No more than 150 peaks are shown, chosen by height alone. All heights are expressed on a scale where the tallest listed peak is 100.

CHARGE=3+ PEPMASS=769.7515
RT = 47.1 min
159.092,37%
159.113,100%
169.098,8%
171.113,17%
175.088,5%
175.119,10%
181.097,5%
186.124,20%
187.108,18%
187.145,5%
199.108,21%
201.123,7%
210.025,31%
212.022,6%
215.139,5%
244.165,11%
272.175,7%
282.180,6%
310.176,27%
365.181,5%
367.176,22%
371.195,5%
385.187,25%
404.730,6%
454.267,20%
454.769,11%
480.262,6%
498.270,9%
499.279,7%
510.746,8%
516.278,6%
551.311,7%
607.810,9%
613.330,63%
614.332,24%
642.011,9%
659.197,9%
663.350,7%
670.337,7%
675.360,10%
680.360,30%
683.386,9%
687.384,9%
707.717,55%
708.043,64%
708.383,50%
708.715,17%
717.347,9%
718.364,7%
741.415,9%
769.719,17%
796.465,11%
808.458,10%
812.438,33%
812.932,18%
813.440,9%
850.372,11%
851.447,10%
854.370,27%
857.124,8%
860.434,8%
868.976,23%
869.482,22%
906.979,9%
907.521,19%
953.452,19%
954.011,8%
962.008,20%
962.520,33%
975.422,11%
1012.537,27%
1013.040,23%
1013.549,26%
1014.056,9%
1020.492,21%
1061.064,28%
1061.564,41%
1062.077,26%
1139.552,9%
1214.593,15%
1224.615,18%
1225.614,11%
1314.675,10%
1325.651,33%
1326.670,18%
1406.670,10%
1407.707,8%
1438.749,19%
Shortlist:
#1 SVPTWLK(+57.02)LTSDDVKEQIYK 90%
Mods: carbamidomethylation on K7
Elemental formula: C105H167N25O33
Share of listed intensity explained: 51%
Protein: Small ribosomal subunit protein uS15 (RPS13, P62277)
Residues: 21-39
Taxon: Homo sapiens
Residues the ladder does not order: S1-V2, S10-D12, Q16-I17, Y18-K19
Matched peaks:
ion	m/z
immonium W	159.09
a2	159.11
b2-H2O	169.10
b2	187.11
y2	310.18
int. PTW-H2O	367.18
int. EQI	371.20
int. PTW	385.19
y6(2+)	404.73
y7(2+)	454.27
y7(2+)+i	454.77
int. PTWL	498.27
y4	551.31
y16(3+)	675.36
y5	680.36
int. PTWLK(+57.02)	683.39
y17(3+)	707.72
y6	808.46
y13(2+)	812.44
y13(2+)+i	812.93
y13(2+)+2i	813.44
y14(2+)	868.98
y14(2+)+i	869.48
y7	907.52
y15(2+)	962.01
y16(2+)	1012.54
y16(2+)+i	1013.04
y16(2+)+2i	1013.55
y16(2+)+3i	1014.06
y17(2+)	1061.06
y17(2+)+i	1061.56
y10	1224.62
y10+i	1225.61
y11	1325.65
y12	1438.75

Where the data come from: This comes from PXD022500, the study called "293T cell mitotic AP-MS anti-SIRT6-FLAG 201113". The sample analysed here came from Homo sapiens. The study asks how SIRT6 and the anaphase-promoting complex (APC/C) regulate each other during mitosis. HEK293T cells stably expressing FLAG-tagged SIRT6 or an empty vector were arrested in mitosis with paclitaxel, and anti-FLAG immunoprecipitates were analysed by affinity purification mass spectrometry to find SIRT6 interaction partners. Conditions of this sample: strain: HEK293T; material: cells; treatment: paclitaxel (mitotic arrest); time: mitosis; medium: DMEM with 10% fetal bovine serum; extract: anti-FLAG immunoprecipitation, in-gel digest. The enzyme used for digestion was trypsin. Spectra from Q Exactive HF, fragmentation method HCD.